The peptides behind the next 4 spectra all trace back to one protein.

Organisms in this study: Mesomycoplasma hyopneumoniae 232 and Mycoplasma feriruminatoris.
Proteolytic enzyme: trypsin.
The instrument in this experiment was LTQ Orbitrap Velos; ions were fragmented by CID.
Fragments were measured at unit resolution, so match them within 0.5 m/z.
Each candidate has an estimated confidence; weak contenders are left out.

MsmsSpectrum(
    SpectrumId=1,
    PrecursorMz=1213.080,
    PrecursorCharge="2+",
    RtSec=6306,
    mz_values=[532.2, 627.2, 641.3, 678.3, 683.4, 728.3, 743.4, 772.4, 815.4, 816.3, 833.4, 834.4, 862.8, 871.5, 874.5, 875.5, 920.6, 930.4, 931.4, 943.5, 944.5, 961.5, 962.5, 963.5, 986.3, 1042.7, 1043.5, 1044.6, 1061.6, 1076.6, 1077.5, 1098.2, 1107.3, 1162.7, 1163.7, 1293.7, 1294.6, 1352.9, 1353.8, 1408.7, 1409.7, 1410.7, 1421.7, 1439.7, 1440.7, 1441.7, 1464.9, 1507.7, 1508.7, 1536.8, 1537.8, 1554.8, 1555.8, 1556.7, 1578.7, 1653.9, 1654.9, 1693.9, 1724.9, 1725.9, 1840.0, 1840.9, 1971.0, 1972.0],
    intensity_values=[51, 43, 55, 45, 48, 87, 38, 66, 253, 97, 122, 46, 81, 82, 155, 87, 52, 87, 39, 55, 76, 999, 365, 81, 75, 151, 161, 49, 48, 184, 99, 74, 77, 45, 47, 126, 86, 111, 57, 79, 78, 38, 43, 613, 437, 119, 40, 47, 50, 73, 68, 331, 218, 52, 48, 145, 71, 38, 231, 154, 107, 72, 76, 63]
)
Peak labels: 678.3 is y5, 874.5 is y7 +PV, 961.5 is y8 +S, 1076.6 is y9 +D, 1352.9 is y11 +YI, 1439.7 is y12 +S, 1554.8 is y13 +D, 1653.9 is y14 +V, 1724.9 is y15 +A, 862.8 is y15²⁺, 1840.0 is y16 +D, 920.6 is y16²⁺, 1971.0 is y17 +M, 1042.7 is y18²⁺ +L, 1107.3 is y19²⁺ +E, 1163.7 is y20²⁺ +L, 772.4 is b7, 871.5 is b8 +V, 1464.9 is b13, 943.5 is y8-H2O, 944.5 is y8-NH3, 1421.7 is y12-H2O, 1536.8 is y13-H2O, 1098.2 is y19-H2O²⁺, 683.4 is b6-H2O, 875.5 is y7 13C, 962.5 is y8 13C, 1077.5 is y9 13C, 1353.8 is y11 13C, 1440.7 is y12 13C, 1555.8 is y13 13C, 1654.9 is y14 13C, 1725.9 is y15 13C, 1840.9 is y16 13C, 1972.0 is y17 13C
Proposed sequence: VLELMDAVDSYIDSPVREMDK 99%

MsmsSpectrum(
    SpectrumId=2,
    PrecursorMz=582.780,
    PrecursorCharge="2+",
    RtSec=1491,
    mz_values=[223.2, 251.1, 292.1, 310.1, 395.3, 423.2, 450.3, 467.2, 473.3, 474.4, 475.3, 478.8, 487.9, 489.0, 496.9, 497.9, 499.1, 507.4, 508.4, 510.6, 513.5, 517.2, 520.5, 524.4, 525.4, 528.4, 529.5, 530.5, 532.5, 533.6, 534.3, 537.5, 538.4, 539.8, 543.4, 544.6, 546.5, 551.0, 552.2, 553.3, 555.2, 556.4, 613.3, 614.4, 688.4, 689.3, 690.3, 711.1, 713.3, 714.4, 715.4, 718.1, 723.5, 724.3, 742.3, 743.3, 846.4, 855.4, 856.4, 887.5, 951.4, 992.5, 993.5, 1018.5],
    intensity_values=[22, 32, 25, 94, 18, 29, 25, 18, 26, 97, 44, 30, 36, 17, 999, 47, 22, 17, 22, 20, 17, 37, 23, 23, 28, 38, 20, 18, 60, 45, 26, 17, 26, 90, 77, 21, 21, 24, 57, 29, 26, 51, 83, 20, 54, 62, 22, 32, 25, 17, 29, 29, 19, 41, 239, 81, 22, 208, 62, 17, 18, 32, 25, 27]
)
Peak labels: 450.3 is y4, 613.3 is y5 +Y, 742.3 is y6 +E, 855.4 is y7 +I, 992.5 is y8 +H, 496.9 is y8²⁺, 310.1 is b3 +TAH, 423.2 is b4 +I, 552.2 is b5 +E, 715.4 is b6 +Y, 1018.5 is b9 +STD, 724.3 is y6-H2O, 292.1 is b3-H2O, 534.3 is b5-H2O, 614.4 is y5 13C, 743.3 is y6 13C, 856.4 is y7 13C, 993.5 is y8 13C
Proposed sequence: TAHIEYSTDK 99%

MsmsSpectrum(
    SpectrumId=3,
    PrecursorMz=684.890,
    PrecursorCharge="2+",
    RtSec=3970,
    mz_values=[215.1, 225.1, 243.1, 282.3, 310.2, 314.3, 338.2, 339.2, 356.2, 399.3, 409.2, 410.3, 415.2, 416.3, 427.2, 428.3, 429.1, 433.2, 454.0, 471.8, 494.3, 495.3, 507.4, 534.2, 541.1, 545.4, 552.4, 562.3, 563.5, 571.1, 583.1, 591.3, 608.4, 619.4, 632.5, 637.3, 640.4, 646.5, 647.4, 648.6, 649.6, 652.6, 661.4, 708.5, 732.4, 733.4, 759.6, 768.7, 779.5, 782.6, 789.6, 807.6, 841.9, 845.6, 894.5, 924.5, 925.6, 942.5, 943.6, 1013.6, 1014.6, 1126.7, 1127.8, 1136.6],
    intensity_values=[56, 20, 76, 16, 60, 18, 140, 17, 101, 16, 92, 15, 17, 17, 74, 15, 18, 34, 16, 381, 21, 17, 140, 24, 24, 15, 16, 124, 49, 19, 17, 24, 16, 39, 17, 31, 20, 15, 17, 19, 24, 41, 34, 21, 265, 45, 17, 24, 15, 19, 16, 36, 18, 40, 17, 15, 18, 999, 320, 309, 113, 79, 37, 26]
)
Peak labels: 433.2 is y4, 562.3 is y5 +E, 661.4 is y6 +V, 732.4 is y7 +A, 845.6 is y8 +I, 942.5 is y9 +P, 471.8 is y9²⁺, 1013.6 is y10 +A, 507.4 is y10²⁺, 1126.7 is y11 +I, 243.1 is b2 +EL, 356.2 is b3 +I, 427.2 is b4 +A, 637.3 is b6 +PI, 708.5 is b7 +A, 807.6 is b8 +V, 338.2 is b3-H2O, 409.2 is b4-H2O, 619.4 is b6-H2O, 215.1 is a2, 410.3 is b4-H2O 13C, 428.3 is b4 13C, 733.4 is y7 13C, 943.6 is y9 13C, 1014.6 is y10 13C, 1127.8 is y11 13C
Proposed sequence: ELIAPIAVEQGTK 99%

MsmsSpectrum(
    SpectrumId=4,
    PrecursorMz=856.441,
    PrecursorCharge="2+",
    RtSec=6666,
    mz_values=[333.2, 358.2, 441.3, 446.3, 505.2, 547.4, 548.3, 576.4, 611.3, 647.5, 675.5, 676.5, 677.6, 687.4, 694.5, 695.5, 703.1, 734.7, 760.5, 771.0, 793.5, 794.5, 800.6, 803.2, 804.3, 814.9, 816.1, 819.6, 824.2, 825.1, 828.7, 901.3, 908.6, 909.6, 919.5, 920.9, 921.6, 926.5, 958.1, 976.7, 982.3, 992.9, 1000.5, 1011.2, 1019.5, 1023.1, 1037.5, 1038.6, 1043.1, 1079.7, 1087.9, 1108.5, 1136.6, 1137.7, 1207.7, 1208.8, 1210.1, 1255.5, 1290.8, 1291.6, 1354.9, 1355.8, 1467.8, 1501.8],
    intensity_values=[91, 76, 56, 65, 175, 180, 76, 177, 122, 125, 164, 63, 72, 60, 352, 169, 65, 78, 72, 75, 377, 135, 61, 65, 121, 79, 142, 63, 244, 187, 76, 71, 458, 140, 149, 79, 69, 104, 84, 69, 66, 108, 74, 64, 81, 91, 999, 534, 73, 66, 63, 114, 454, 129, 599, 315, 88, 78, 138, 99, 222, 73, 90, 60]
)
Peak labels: 333.2 is y3 +TGR, 446.3 is y4 +I, 547.4 is y5 +T, 694.5 is y6 +F, 793.5 is y7 +V, 908.6 is y8 +D, 1037.5 is y9 +E, 1136.6 is y10 +V, 1207.7 is y11 +A, 1354.9 is y12 +M[Oxidation], 1467.8 is y13 +L, 358.2 is b3 +PFL, 505.2 is b4 +M[Oxidation], 576.4 is b5 +A, 675.5 is b6 +V, 804.3 is b7 +E, 919.5 is b8 +D, 1019.5 is y9-H2O, 1000.5 is b9-H2O, 647.5 is a6, 695.5 is y6 13C, 794.5 is y7 13C, 909.6 is y8 13C, 1038.6 is y9 13C, 1137.7 is y10 13C, 1208.8 is y11 13C, 1355.8 is y12 13C
Proposed sequence: PFLM[Oxidation]AVEDVFTITGR 99%

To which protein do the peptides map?
Elongation factor Tu (tuf, Q600B6, Mesomycoplasma hyopneumoniae).

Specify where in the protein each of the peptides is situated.
TAHIEYSTDK (71-80), VLELMDAVDSYIDSPVREMDK (196-216), PFLMAVEDVFTITGR (217-231), ELIAPIAVEQGTK (370-382).

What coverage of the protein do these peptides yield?
59 of 402 residues; coverage 15%.